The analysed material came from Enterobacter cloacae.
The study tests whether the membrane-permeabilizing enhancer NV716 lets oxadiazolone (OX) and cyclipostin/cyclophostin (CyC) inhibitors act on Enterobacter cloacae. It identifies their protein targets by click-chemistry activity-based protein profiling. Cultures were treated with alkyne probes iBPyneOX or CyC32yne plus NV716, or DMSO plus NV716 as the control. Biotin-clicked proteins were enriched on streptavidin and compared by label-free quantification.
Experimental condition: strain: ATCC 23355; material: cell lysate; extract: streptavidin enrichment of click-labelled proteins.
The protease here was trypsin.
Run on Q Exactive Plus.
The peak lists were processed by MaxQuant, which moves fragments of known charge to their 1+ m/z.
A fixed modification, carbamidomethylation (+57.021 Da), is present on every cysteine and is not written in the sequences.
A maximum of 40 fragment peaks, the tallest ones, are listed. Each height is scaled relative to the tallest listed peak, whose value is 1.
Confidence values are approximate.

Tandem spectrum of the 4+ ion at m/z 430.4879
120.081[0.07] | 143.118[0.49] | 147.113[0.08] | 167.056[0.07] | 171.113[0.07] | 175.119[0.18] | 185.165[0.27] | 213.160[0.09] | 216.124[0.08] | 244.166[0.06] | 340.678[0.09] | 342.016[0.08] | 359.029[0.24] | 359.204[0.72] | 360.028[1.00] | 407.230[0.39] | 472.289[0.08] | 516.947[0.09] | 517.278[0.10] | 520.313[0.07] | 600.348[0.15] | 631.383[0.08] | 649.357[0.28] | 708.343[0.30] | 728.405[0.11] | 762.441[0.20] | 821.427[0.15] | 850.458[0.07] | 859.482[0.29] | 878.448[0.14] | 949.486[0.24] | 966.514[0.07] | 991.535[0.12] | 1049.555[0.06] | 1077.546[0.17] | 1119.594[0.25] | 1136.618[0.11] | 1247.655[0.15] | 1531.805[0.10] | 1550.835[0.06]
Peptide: GIDALRDHLQQIPSR
Probability: 99%
Modified residues: none | Elemental formula: C73H123N25O23 | Monoisotopic mass: 1717.9224 Da | Share of listed intensity explained: 38% | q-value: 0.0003 | Order not shown by the fragments: G1-I2, D3-H8, P13-S14
Fragment matches: 143.12 a2 | 171.11 b2 | 175.12 y1 | 359.20 y3 | 472.29 y4 | 516.95 y13^3 | 517.28 y13^3 13C | 600.35 y5 | 728.41 y6 | 850.46 a8 | 878.45 b8 | 991.54 b9 | 1119.59 b10 | 1247.66 b11 | 1531.81 y13-NH3